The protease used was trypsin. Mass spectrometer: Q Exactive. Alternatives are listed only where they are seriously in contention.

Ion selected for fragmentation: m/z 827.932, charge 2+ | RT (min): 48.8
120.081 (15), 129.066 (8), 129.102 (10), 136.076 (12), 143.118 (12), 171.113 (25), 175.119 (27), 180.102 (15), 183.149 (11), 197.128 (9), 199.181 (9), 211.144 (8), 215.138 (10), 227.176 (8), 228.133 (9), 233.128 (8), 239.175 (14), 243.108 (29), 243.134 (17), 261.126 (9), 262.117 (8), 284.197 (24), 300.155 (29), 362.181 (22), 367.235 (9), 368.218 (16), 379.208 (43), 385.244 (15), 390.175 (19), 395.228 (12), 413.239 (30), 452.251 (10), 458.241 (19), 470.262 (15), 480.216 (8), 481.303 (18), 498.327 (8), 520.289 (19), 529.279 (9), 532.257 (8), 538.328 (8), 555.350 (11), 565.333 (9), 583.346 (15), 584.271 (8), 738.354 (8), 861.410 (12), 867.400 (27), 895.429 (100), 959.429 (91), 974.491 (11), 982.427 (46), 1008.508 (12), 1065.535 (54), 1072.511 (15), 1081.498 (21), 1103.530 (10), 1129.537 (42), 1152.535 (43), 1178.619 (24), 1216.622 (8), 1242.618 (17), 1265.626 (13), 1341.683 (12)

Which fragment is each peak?
175.119 = y1, 959.429 = y7, 480.216 = y7++, 1072.511 = y8, 1129.537 = y9, 1242.618 = y10, 171.113 = b2, 284.197 = b3, 413.239 = b4, 583.346 = b6, 520.289 = y4-CH4SO, 895.429 = y7-CH4SO, 1008.508 = y8-CH4SO, 1065.535 = y9-CH4SO, 1178.619 = y10-CH4SO, 395.228 = b4-H2O, 565.333 = b6-H2O, 143.118 = a2, 385.244 = a4, 555.350 = a6, 300.155 = int(GLE), 136.076 = Y immonium

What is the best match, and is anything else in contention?
LGLELGLPYDM[+15.9949]VYR (confident, 99%)

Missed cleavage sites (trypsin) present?
No, none.